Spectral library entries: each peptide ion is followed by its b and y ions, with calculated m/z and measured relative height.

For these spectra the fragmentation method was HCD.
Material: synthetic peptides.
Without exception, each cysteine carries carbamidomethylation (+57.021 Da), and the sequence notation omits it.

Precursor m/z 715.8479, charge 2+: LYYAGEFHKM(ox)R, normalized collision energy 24
    (175.119,5) = y1
    (277.155,37) = b2
    (322.154,10) = y2
    (440.218,31) = b3
    (450.249,12) = y3
    (496.243,26) = y8++
    (511.255,6) = b4
    (568.277,5) = b5
    (577.774,100) = y9++
    (587.308,18) = y4
    (659.306,24) = y10++
    (734.377,16) = y5
    (863.419,4) = y6
    (920.441,46) = y7
    (981.446,6) = b8
    (991.478,32) = y8
    (1109.542,13) = b9
    (1154.541,35) = y9

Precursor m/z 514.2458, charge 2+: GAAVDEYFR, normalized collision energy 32
    (129.066,23) = b2
    (175.119,6) = y1
    (200.103,44) = b3
    (299.171,3) = b4
    (322.187,5) = y2
    (365.164,1) = y5++
    (414.198,1) = b5
    (414.698,2) = y6++
    (450.217,1) = y7++
    (485.251,13) = y3
    (614.293,27) = y4
    (729.320,100) = y5
    (828.389,34) = y6
    (899.426,22) = y7

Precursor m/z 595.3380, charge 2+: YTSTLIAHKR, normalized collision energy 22
    (175.119,42) = y1
    (265.118,30) = b2
    (303.214,24) = y2
    (419.767,19) = y7++
    (440.273,39) = y3
    (463.283,100) = y8++
    (511.310,64) = y4
    (513.806,38) = y9++
    (566.282,24) = b5
    (624.394,84) = y5
    (679.366,28) = b6
    (737.478,41) = y6
    (925.558,63) = y8
    (1015.557,28) = b9